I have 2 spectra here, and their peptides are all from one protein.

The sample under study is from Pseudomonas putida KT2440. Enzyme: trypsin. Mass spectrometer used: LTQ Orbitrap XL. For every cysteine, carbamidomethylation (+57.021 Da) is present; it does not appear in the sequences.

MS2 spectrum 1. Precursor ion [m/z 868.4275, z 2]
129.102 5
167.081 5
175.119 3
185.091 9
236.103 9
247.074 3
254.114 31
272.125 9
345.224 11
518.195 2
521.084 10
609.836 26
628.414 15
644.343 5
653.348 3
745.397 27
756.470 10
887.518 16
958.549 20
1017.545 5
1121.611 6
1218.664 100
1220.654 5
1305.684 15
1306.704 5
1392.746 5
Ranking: {"MDPSSPYAMQGLIGLR": "99%"}
Fragment matches: y11 1218.664 | int. PSS-H2O 254.114 | y14²⁺ 745.397 | y11²⁺ 609.836 | y9 958.549 | y8 887.518 | y12 1305.684 | y6 628.414 | y3 345.224 | y7 756.470 | int. PS 185.091 | int. PSS 272.125 | y10 1121.611 | int. PS-H2O 167.081 | y13 1392.746 | y12-H2O²⁺ 644.343 | b2 247.074 | y1 175.119 | y12²⁺ 653.348 | b5 518.195

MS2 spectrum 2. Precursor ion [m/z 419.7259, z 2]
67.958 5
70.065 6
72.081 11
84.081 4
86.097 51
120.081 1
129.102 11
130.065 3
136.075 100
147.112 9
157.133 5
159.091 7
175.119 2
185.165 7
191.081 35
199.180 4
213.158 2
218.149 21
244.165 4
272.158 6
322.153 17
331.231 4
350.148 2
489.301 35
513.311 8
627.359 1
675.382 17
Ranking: {"YWSAIAK": "99%"}
Fragment matches: imm(Y) 136.075 | imm(L/I) 86.097 | y5 489.301 | y2 218.149 | y6 675.382 | a2 322.153 | y1-H2O 129.102 | y1 147.112 | imm(W) 159.091 | int. SAI 272.158 | imm(K-NH3) 84.081 | y3 331.231 | b2 350.148

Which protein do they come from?
Phosphoglucomutase (pgm, Q88GY7).

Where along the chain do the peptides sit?
YWSAIAK (244-250), MDPSSPYAMQGLIGLR (280-295).

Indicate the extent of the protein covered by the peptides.
That is 23 of 545 residues, so 4%.